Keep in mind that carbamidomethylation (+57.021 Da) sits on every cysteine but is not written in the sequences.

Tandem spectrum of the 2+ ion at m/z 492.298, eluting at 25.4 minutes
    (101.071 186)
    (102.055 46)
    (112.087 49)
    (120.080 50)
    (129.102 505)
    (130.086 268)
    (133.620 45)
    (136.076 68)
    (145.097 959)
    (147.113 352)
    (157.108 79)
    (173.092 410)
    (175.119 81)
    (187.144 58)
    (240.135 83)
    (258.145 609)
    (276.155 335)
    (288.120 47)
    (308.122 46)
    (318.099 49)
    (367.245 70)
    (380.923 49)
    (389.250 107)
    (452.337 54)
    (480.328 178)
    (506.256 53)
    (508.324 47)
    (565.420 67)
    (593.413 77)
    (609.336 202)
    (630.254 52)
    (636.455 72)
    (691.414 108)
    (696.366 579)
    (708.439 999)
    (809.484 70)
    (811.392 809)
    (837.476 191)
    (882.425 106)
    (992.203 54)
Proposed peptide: RPIIIDEK (99%)
Mods: none
Molecular formula: C44H78N12O13
Theoretical neutral mass: 982.5811 Da
Intensity explained: 48%
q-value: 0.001
Annotated peaks:
    (101.071 186) [none]
    (102.055 46) [Imm-E]
    (112.087 49) [Imm-R-NH3]
    (120.080 50) [none]
    (129.102 505) [y1-H2O]
    (130.086 268) [y1-NH3]
    (133.620 45) [none]
    (136.076 68) [none]
    (145.097 959) [none]
    (147.113 352) [y1]
    (157.108 79) [none]
    (173.092 410) [none]
    (175.119 81) [none]
    (187.144 58) [none]
    (240.135 83) [none]
    (258.145 609) [y2-H2O]
    (276.155 335) [y2]
    (288.120 47) [none]
    (308.122 46) [none]
    (318.099 49) [none]
    (367.245 70) [b3]
    (380.923 49) [none]
    (389.250 107) [none]
    (452.337 54) [a4]
    (480.328 178) [b4]
    (506.256 53) [none]
    (508.324 47) [none]
    (565.420 67) [a5]
    (593.413 77) [b5]
    (609.336 202) [none]
    (630.254 52) [none]
    (636.455 72) [none]
    (691.414 108) [b6-NH3]
    (696.366 579) [none]
    (708.439 999) [b6]
    (809.484 70) [a7]
    (811.392 809) [none]
    (837.476 191) [b7]
    (882.425 106) [none]
    (992.203 54) [none]
Likely co-fragmented peptide: TADSGYLTR/2 at m/z 492.24, with b2 = 173.092, y1 = 175.119, b3 = 288.120, y3 = 389.250, y5 = 609.336, y6 = 696.366, y7 = 811.392, y8 = 882.425

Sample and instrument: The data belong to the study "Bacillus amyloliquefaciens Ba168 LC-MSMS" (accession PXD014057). Sample organism: Bacillus amyloliquefaciens. Conditions of this sample: strain: Ba168 (CGMCC 6462); material: culture supernatant proteins; medium: inorganic nitrogen medium (glucose, ammonium sulfate); time: 72 h; extract: ammonium sulfate precipitate, tryptic digest. Proteolysis: trypsin. MS used: Q Exactive.